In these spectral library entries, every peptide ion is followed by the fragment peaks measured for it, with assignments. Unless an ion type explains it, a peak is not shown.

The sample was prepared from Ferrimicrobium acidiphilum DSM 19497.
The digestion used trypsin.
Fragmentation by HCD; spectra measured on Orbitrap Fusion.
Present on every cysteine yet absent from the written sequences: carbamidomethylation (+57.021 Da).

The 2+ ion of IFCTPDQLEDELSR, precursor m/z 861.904
233.164 118 a2
234.090 48 int(CT-CO)
261.160 152 b2
262.085 40 int(CT)
421.190 148 b3
504.282 36 y4
522.241 42 b4
601.289 190 y10²⁺
619.299 47 b5
643.305 36 y11-NH3²⁺
723.324 78 y12-NH3²⁺
731.828 109 y12²⁺
748.351 105 y6
989.482 65 y8
1104.520 53 b9
1201.570 999 y10
1302.617 299 y11
1462.651 177 y12
1463.651 186 y12+i
Confidence: 99%

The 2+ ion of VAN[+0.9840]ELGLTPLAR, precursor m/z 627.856
143.118 57 a2
171.113 78 b2
175.119 30 y1
187.071 33 int(AN[+0.9840])
215.140 15 int(LT)
217.082 30 int(N[+0.9840]E-CO)
243.136 17 int(EL)
245.078 108 int(N[+0.9840]E)
286.140 119 b3
316.114 80 int(AN[+0.9840]E)
358.161 58 int(N[+0.9840]EL)
387.188 46 a4
397.172 13 b4-H2O
415.183 126 b4
429.199 86 int(AN[+0.9840]EL)
439.268 28 y4-NH3
456.294 179 y4
500.271 41 a5
510.258 13 b5-H2O
528.267 41 b5
557.342 227 y5
670.426 140 y6
709.436 27 y7-H2O
727.449 999 y7
840.533 356 y8
951.570 13 y9-H2O
969.576 108 y9
1084.604 247 y10
1155.641 78 y11
Confidence: 99%

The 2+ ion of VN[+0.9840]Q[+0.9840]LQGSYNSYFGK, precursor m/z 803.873
136.076 32 immonium Y
147.113 29 y1
186.087 25 int(QG)
186.124 22 y2-H2O
187.108 63 a2
204.134 126 y2
215.102 278 b2
215.138 37 int(Q[+0.9840]L-CO)
242.150 61 int(LQ)
243.135 36 int(Q[+0.9840]L)
245.077 101 int(N[+0.9840]Q[+0.9840])
273.122 36 int(QGS)
316.150 40 a3
344.145 457 b3
351.203 175 y3
358.161 111 int(N[+0.9840]Q[+0.9840]L)
429.235 62 a4
457.230 130 b4
514.267 93 y4
566.756 81 y10-H2O²⁺
601.298 96 y5
715.341 112 y6
878.406 168 y7
965.440 179 y8
1005.431 66 y9-NH3
1022.459 999 y9
1132.514 78 y10-H2O
1133.494 402 y10-NH3
1150.523 397 y10
1263.597 162 y11
1507.678 32 y13
Confidence: 99%